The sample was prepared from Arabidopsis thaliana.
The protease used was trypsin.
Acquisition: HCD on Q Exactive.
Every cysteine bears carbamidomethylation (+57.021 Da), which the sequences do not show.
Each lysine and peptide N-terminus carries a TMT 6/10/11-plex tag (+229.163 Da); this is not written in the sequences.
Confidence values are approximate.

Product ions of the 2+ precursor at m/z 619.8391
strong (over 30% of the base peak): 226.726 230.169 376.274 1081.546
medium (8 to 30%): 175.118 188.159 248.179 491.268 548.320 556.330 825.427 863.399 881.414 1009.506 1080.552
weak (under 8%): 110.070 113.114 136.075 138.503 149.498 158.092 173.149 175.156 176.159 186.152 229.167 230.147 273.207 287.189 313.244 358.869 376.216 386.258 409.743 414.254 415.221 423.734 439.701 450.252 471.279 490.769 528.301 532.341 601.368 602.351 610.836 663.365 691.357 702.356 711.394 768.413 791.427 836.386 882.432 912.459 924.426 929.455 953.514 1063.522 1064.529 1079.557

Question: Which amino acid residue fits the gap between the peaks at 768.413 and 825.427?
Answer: The match is glycine (G): gap 57.014, residue mass 57.021.

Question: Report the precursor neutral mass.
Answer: A neutral mass of 1237.664 Da follows from (m/z − 1.00728) × 2.

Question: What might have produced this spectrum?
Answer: PSGGYGDK
Est. probability: 99%

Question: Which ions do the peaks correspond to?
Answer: 230.169 intact tag; 376.274 y1; 863.399 b7; 548.320 y3; 825.427 y6; 912.459 y7; 414.254 b2; 386.258 a2; 691.357 b5; 610.836 precursor-18^2; 768.413 y5; 528.301 b4; 711.394 y4; 136.075 Y immonium; 471.279 b3; 663.365 a5